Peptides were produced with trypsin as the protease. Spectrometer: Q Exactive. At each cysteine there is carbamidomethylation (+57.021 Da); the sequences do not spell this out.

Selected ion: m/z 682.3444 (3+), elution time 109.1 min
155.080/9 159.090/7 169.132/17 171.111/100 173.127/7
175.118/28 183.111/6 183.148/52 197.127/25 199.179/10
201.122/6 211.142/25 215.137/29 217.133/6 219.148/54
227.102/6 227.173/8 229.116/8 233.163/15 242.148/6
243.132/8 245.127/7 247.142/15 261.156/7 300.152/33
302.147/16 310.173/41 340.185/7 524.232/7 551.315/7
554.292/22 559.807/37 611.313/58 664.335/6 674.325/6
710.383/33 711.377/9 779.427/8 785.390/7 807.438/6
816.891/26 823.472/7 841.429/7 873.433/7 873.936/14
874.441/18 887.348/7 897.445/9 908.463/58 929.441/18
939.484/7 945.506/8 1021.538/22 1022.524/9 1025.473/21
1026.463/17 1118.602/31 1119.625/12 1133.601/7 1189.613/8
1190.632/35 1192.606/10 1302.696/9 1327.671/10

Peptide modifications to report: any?
Yes, it bears oxidation on M6.

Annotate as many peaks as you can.
- 310.17: y(2) +YK
- 554.29: y(4) +PF
- 611.31: y(5) +G
- 710.38: y(6) +V
- 823.47: y(7) +L
- 1133.60: y(9) +YF
- 1327.67: y(11) +HG
- 664.34: y(11)^2+
- 816.89: y(14)^2+ +GM(ox)T
- 873.43: y(15)^2+ +I
- 171.11: b(2) +GL
- 300.15: b(3) +E
- 841.43: y(15)-64^2+
- 929.44: y(16)-17^2+
- 302.15: internal GPF
- 873.94: y(15)^2+ isotope
- 874.44: y(15)^2+ 2nd isotope

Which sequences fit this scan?
GLEIGM(ox)THGYFLVGPFYK [near certain]

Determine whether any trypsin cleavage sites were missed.
None.

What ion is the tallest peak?
m/z 171.111: b(2), the first 2 residues (GL), charge 1+.

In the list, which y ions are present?
y2, y4, y5, y6, y7, y9, y11, y14 and y15.

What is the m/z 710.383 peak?
m/z 710.383 corresponds to y(6), i.e. the last 6 residues (VGPFYK), charge 1+.